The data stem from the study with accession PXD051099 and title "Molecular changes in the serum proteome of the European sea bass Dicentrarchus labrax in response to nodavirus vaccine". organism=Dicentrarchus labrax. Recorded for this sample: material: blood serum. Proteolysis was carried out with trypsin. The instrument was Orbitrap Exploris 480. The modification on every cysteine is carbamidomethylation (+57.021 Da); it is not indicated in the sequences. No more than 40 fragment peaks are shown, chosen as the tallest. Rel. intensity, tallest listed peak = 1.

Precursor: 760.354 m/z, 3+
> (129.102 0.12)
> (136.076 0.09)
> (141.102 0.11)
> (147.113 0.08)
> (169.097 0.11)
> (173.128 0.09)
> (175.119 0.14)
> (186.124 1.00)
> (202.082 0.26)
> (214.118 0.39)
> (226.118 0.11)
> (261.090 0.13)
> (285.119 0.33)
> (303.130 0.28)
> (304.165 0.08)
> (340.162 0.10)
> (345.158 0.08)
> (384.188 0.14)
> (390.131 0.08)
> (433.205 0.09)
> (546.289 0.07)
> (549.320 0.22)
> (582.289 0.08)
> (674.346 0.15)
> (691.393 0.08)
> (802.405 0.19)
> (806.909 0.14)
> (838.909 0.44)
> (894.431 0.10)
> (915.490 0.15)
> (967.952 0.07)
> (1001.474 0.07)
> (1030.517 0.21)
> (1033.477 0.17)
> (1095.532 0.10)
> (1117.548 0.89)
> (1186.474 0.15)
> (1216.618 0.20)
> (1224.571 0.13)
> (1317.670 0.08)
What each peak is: 147.113: y1 +K; 691.393: y6; 1095.532: y10; 1224.571: y11 +E; 838.909: y15^2; 967.952: y17^2 +EE; 1033.477: y18^2 +M; 214.118: b2 +NV; 345.158: b3 +M; 129.102: y1-H2O; 806.909: y15-CH4SO^2; 894.431: y16-H2O^2; 1001.474: y18-CH4SO^2; 186.124: a2; 340.162: internal-PQN; 390.131: internal-MEE; 582.289: internal-PQNLE
Peptide: NVMEEPQNLEM[+15.9949]AADGRVTMK
Estimated probability: 85%
Lower-ranked matches: anything else [15%]
Chemical formula: C92H155N27O34S3
Calculated monoisotopic mass: 2278.0392 Da
Explained intensity: 43%
From protein: Biotinidase (A0A8C4ELY3)
Residues: 491-510
Protein's organism: Dicentrarchus labrax
Residues the ladder does not order: N1-V2, P6-L9, M11-D14, G15-M19
Apparently also in the isolation window: SNTVSDLQQLEER [z=2] - 175.119: y1; 202.082: b2; 303.130: b3; 433.205: y3; 546.289: y4; 674.346: y5; 802.405: y6; 915.490: y7; 1030.517: y8; 1117.548: y9; 1216.618: y10; 1317.670: y11